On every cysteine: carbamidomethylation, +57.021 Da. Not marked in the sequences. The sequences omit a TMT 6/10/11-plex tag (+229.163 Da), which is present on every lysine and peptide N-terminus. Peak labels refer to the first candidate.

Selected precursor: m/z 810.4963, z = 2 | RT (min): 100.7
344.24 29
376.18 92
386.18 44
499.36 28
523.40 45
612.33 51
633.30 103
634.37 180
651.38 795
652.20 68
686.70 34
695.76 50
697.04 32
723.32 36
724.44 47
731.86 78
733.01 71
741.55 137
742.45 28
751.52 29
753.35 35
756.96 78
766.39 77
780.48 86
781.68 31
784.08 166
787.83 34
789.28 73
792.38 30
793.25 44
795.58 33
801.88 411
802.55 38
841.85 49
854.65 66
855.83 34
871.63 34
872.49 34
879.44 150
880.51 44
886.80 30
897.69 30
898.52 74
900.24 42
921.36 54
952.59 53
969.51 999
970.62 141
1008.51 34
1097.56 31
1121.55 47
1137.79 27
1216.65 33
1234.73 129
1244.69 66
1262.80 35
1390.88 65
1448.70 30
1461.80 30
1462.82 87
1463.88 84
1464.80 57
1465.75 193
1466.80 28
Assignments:
969.51 → b6
651.38 → y3
801.88 → parent-18(2+)
634.37 → y3-17
879.44 → y5
970.62 → b6 iso1
741.55 → b4
1234.73 → y8
633.30 → y3-18
376.18 → y1
766.39 → y4
652.20 → y3 iso1
854.65 → b5
1244.69 → b8
952.59 → b6-17
612.33 → b3
724.44 → b4-17
1121.55 → y7
523.40 → y2
386.18 → b1
880.51 → y5 iso1
855.83 → b5 iso1
1008.51 → y6
1097.56 → b7
742.45 → b4 iso1
499.36 → b2
Best hit: RILELDQFK
Estimated probability: 0.99
Modified residues: only the fixed ones | Calculated mass: 1618.9812 Da | Share of listed intensity explained: 66% | Bond coverage: 8 of 8 | Source protein: X-ray repair cross-complementing protein 6 (XRCC6, P12956) | Stretches of unproven order: none

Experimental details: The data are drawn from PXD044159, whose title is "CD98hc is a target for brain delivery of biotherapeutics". Sample species: Homo sapiens. Protease for the digest: trypsin. The mass spectrometer used was Orbitrap Fusion, with CID as the fragmentation method. Fragment tolerance: 0.5 m/z.